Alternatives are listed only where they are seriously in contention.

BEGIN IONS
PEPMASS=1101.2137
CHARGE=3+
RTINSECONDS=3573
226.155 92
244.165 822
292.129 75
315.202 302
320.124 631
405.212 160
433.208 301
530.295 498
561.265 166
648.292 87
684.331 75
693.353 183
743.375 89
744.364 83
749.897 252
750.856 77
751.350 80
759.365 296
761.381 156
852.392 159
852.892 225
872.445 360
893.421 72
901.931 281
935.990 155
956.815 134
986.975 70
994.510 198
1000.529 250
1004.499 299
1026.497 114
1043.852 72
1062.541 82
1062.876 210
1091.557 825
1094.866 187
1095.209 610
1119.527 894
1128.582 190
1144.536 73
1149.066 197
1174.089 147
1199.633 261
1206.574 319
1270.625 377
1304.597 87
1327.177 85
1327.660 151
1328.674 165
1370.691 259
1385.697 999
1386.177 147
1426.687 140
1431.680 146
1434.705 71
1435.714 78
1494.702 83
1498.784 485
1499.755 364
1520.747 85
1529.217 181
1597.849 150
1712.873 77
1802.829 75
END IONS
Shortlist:
1) N[Deamidated]GFIQSLKDDPSQSANVLGEAQKLNDSQAPK selected as M+1	probable, 90%
Elemental formula: C140H226N40O52; Theoretical neutral mass: 3299.6270 Da; Intensity explained: 88%; Bond coverage: 22 of 30; Protein match: Immunoglobulin G-binding protein A (spa, P38507); Residues: 62-92; Organism: Staphylococcus aureus; Measured neutral mass: 3300.619 Da (M+1 peak); Order not shown by the fragments: G2-F3, P11-Q13, S14-N16, N25-D26, S27-Q28, P30-K31
What each peak is: 226.155 = y2-H2O, 244.165 = y2, 292.129 = a3, 315.202 = y3, 320.124 = b3, 405.212 = a4, 433.208 = b4, 530.295 = y5, 561.265 = b5, 648.292 = b6, 693.353 = y13++, 743.375 = b7-H2O, 744.364 = b7-NH3, 749.897 = y14++, 750.856 = b14-H2O++, 751.350 = b14-NH3++, 759.365 = y7, 761.381 = b7, 852.392 = b16++, 852.892 = b16++ isotope, 872.445 = y8, 893.421 = b17-NH3++, 901.931 = b17++, 986.975 = b19++, 994.510 = y28+++, 1000.529 = y9, 1004.499 = b9, 1062.541 = y30+++, 1062.876 = y30+++ isotope, 1091.557 = y21++, 1094.866 = precursor-H2O+++, 1095.209 = precursor-NH3+++, 1119.527 = b10, 1128.582 = y10, 1149.066 = y22++, 1199.633 = y11, 1206.574 = y23++, 1270.625 = y24++, 1327.177 = y25++, 1328.674 = y12, 1370.691 = y26++, 1385.697 = y13, 1386.177 = b26++, 1431.680 = b13, 1434.705 = y27++, 1498.784 = y14, 1520.747 = b29-NH3++, 1529.217 = b29++, 1597.849 = y15, 1802.829 = b17

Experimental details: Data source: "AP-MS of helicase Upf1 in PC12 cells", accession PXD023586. In terms of species, the sample is from Rattus norvegicus. Affinity purification mass spectrometry identified proteins co-immunoprecipitating with the RNA helicase Upf1 in rat PC12 cells, to find partners with endonuclease activity involved in 3' UTR cleavage of axonal transcripts. Each run holds a Upf1 IP (heavy 18O) mixed with a control IgG IP (light 16O). Cells were naive or NGF-differentiated, with three biological IP replicates and two injections each. Conditions of this sample: strain: PC12; material: cells; treatment: none (naive); extract: immunoprecipitate, on-bead tryptic digest; mixed pair: Upf1 IP (heavy 18O) and IgG control IP (light 16O). Digestion: trypsin. The peptide ions were fragmented by HCD; the mass spectrometer was Q Exactive.